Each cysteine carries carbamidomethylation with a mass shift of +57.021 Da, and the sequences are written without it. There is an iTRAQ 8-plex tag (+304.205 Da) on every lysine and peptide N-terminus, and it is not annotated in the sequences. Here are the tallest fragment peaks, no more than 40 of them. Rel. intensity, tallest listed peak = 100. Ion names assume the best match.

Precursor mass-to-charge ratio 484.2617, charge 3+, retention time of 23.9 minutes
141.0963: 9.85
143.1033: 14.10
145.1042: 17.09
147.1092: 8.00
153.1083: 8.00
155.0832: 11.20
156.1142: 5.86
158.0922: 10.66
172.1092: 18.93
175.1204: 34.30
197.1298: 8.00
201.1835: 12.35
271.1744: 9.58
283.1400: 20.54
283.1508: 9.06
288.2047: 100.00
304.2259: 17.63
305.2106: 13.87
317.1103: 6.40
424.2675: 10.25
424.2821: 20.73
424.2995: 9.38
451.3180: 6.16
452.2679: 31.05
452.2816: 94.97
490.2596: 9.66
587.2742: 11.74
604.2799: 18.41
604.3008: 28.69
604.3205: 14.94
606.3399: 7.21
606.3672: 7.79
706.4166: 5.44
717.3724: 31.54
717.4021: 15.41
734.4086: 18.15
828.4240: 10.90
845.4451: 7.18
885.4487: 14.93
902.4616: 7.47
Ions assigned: {"int. PG": 155.0832, "y(1)-NH3": 158.0922, "y(1)": 175.1204, "y(2)-NH3": 271.1744, "int. PGQ": 283.1400, "y(2)": 288.2047, "whole tag": 305.2106, "int. NSD": 317.1103, "a(1)": 424.2821, "b(1)": 452.2816, "y(4)": 490.2596, "y(5)-NH3": 587.2742, "y(5)": 604.3008, "b(3)": 606.3672, "a(4)": 706.4166, "y(6)": 717.4021, "b(4)": 734.4086, "y(7)-NH3": 828.4240, "y(7)": 845.4451, "y(8)-NH3": 885.4487, "y(8)": 902.4616}
Peptide matches:
1. FPGQLNSDLR - confident, 99%
Theoretical neutral mass: 1449.7883 Da | Cleavages seen: 8 of 9 | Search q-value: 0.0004 | Stretches of unproven order: S7-D8

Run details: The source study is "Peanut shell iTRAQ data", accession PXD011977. Source organism: Arachis hypogaea. The sample: run type: fraction series; material: shell; extract: high-pH reversed-phase peptide fraction; itraq channels: mixed treatment conditions. Proteins were digested with trypsin. Instrument = TripleTOF 5600.